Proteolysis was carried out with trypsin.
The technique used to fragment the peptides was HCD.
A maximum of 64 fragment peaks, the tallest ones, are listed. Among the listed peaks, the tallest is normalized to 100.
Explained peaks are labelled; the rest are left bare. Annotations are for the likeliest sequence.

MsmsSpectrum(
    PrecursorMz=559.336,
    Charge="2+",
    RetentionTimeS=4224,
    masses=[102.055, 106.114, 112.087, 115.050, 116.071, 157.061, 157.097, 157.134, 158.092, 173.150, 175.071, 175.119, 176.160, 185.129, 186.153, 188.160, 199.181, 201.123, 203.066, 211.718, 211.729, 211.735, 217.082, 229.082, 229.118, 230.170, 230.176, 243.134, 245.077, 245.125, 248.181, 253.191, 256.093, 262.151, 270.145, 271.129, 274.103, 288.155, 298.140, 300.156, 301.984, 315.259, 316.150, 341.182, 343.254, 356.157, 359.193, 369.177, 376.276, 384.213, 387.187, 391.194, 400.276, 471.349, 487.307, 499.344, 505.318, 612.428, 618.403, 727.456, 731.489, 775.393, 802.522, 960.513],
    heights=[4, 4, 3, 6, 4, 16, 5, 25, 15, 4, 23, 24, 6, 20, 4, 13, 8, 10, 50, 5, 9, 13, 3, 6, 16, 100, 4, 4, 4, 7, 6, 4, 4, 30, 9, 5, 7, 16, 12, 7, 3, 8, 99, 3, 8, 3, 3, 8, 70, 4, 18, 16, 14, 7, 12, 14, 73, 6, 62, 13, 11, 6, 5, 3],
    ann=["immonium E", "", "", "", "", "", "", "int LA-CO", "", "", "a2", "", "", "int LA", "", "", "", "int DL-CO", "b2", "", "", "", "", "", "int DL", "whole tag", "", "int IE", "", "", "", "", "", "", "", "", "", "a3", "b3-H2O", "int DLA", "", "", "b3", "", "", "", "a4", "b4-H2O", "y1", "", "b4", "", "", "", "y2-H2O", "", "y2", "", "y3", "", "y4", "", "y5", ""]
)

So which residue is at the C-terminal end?
Lysine, symbol K.

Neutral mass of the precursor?
1116.657 Da, i.e. (m/z − 1.00728) × 2.

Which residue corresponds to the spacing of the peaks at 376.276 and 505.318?
The match is glutamate (E): gap 129.042, residue mass 129.043.

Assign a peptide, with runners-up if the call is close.
SDLAIIEK(+229.16) (confidence 99%)

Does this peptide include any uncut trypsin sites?
Missed sites: 0.